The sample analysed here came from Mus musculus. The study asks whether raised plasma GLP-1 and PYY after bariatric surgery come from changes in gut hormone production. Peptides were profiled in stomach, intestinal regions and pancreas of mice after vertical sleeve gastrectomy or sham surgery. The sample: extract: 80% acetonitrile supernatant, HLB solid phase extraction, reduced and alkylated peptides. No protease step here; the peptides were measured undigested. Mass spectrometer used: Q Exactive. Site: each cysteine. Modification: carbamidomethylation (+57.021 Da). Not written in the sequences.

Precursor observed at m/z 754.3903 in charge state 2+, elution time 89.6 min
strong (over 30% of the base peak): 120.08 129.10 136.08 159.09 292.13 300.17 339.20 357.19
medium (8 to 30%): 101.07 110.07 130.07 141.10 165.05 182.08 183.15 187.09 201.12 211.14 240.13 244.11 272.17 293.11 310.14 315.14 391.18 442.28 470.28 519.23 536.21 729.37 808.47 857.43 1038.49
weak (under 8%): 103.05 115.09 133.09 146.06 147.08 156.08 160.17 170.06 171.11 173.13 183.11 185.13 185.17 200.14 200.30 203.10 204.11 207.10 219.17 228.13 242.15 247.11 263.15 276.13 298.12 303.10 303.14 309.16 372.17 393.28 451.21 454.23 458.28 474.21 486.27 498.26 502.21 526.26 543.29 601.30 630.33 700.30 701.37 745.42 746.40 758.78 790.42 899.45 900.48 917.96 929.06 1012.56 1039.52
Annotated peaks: immonium Q (101.07); immonium F (120.08); immonium Y (136.08); immonium W (159.09); GL internal (171.11); y1 (182.08); LP-CO internal (183.15); LP internal (211.14); LQ internal (242.15); WG internal (244.11); a2 (272.17); QF internal (276.13); y2-H2O (292.13); y2-NH3 (293.11); b2 (300.17); y2 (310.14); WQ internal (315.14); PLQ internal (339.20); b3 (357.19); GWQ internal (372.17); FGW internal (391.18); a4 (442.28); b4 (470.28); PLQF internal (486.27); QFGW internal (519.23); y4-NH3 (536.21); PLQFG internal (543.29); y5 (700.30); PLQFGW internal (729.37); b7 (808.47); b9 (1012.56); y8 (1038.49)
Ranking: {"LWGLPLQFGWQY": 0.99}
Chemical formula: C77H102N16O16; Calculated mass: 1506.7660 Da; Error: +0.1 ppm; Matched intensity: 67%; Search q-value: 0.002; Stretches of unproven order: L1-W2, P5-Q7, F8-G9